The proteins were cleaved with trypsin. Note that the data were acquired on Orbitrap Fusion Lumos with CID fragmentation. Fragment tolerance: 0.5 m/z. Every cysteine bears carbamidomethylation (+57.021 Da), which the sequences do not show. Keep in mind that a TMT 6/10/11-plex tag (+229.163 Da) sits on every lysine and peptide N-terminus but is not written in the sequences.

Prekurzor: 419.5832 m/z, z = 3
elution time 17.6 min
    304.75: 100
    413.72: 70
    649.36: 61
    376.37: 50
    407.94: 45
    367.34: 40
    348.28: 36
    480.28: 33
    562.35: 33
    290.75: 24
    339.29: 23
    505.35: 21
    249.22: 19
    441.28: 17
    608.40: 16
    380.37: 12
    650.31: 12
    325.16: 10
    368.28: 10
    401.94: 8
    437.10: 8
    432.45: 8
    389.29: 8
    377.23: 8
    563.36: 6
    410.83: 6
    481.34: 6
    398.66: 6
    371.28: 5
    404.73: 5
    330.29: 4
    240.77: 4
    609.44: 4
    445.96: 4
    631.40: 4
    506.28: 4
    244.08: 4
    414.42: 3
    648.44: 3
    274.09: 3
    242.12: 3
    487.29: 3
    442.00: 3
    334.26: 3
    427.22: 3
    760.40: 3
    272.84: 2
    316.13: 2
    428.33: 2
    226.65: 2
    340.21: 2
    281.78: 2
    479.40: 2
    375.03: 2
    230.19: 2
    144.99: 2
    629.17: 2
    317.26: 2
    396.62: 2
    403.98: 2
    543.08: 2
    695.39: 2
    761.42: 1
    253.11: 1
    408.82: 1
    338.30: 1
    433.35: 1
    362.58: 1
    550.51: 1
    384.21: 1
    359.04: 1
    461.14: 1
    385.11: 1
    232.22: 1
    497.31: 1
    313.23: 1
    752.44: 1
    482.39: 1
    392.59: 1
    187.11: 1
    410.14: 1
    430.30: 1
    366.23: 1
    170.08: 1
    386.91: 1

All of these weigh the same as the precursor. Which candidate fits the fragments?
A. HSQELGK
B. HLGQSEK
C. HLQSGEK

Final answer: C, HLQSGEK. Matched fragment ions of the b and y series: 8 for A, 10 for B and 18 for C.

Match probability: 99%
Interpreted peaks: 376.37 -> y1 +K | 505.35 -> y2 +E | 562.35 -> y3 +G | 649.36 -> y4 +S | 325.16 -> y4²⁺ | 389.29 -> y5²⁺ +Q | 445.96 -> y6²⁺ +L | 367.34 -> b1 +H | 480.28 -> b2 +L | 608.40 -> b3 +Q | 304.75 -> b3²⁺ | 348.28 -> b4²⁺ +S | 441.28 -> b6²⁺ +GE | 487.29 -> y2-H2O | 631.40 -> y4-H2O | 380.37 -> y5-H2O²⁺ | 339.29 -> a1 or b4-H2O²⁺ | 413.72 -> parent-H2O³⁺ | 368.28 -> b1 13C | 377.23 -> y1 13C | 481.34 -> b2 13C | 506.28 -> y2 13C | 563.36 -> y3 13C | 609.44 -> b3 13C | 650.31 -> y4 13C